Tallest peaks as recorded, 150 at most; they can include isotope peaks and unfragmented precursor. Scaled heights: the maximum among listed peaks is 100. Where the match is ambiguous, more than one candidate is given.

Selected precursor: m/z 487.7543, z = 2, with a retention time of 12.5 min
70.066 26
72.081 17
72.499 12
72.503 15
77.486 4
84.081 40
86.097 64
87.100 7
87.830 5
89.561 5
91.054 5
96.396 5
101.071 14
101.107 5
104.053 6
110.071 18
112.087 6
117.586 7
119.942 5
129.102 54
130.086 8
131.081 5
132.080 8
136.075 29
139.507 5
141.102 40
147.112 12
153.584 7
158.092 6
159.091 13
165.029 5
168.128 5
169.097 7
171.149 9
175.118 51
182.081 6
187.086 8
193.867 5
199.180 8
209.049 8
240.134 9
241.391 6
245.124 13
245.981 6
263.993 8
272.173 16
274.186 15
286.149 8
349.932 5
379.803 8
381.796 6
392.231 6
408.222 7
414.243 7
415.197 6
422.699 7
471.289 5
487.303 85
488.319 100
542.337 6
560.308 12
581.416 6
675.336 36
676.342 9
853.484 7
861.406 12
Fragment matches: 175.118: y1, 560.308: y4, 675.336: y5, 861.406: y6, 415.197: b3, 158.092: y1-17, 414.243: y3-17, 422.699: y6-17(2+), 272.173: a2, 84.081: imm K-17, 86.097: imm L/I, 101.071: imm Q, 101.107: imm K, 112.087: imm R-17, 159.091: imm W, 87.100: imm L/I 13C, 676.342: y5 13C
Possible peptides:
1. LWDEQKR (90%)
PTMs: none; Precursor mass error: -4.2 ppm; Share of listed intensity explained: 32%; Bond coverage: 4 of 6; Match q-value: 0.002; Protein match: Lipoprotein (NITMOv2_1444, A0A0K2GA76); Precursor neutral mass: 973.494 Da; Order not fixed by the main ion series: E4-K6

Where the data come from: The origin of the sample is Nitrospira moscoviensis. Conditions of this sample: run type: fraction series; strain: M-1; genome: NZ_CP011801.1; material: cells; medium: NOB mineral salts medium with nitrite; setting: membrane bioreactor, steady state; extract: soluble protein fraction, high pH reversed-phase fractionated; fraction: high pH fraction 3. The protein sample was treated with trypsin for digestion. Measurements were performed with Q Exactive as the instrument.